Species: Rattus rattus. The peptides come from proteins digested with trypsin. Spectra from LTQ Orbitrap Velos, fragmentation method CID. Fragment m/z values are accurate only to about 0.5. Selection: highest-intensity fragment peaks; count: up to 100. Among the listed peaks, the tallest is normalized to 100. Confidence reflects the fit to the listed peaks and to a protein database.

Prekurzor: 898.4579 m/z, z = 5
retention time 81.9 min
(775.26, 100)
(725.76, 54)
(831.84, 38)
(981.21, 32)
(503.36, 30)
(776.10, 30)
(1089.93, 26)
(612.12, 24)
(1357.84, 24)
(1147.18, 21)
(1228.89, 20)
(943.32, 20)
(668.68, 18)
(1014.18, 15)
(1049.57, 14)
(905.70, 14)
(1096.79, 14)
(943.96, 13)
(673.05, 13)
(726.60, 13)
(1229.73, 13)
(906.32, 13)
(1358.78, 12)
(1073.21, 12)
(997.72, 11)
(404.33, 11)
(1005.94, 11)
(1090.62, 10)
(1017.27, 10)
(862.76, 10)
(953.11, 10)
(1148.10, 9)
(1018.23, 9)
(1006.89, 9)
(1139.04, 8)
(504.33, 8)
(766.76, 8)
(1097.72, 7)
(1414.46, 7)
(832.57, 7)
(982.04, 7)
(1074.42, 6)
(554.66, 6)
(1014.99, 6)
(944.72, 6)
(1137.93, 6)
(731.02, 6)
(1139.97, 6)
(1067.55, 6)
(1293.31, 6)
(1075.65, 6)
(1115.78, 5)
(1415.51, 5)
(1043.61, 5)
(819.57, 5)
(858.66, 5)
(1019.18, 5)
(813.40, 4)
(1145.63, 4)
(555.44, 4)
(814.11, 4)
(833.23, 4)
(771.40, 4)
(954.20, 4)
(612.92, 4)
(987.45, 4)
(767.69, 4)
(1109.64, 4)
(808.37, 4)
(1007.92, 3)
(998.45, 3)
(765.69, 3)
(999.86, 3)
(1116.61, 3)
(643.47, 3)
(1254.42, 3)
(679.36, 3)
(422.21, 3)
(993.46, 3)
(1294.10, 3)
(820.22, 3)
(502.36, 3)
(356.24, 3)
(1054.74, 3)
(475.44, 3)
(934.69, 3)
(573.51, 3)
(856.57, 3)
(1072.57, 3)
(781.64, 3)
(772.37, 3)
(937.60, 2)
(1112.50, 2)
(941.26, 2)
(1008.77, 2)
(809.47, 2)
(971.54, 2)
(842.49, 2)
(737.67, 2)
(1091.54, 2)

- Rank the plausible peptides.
  (itraq8)-VVPEESEAQAEGC(cam)SEERTYEELLVNLNPIAQPLASRR
How sure: 0.99

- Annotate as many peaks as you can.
  404.33  b1
475.44  a2
503.36  b2
504.33  b2 isotope
612.12  y11++
668.68  y12++
725.76  y13++
775.26  y14++
831.84  y15++
1005.94  y26+++
1017.27  y18++
1090.62  y10-H2O
1091.54  y10-H2O isotope
1096.79  b17++
1145.63  b8
1147.18  b18++
1228.89  b19++
1357.84  b21++

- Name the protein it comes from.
  H/ACA ribonucleoprotein complex subunit 2 (Nhp2, A6HE60, Rattus norvegicus), residues 6 to 42.

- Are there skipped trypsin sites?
  2 left uncut: after R17 and R36.

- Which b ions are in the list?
  b1, b2, b8, b17, b18, b19 and b21.

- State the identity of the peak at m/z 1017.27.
  The m/z 1017.27 peak is y18++, meaning the last 18 residues (EELLVNLNPIAQPLASRR), charge 2+.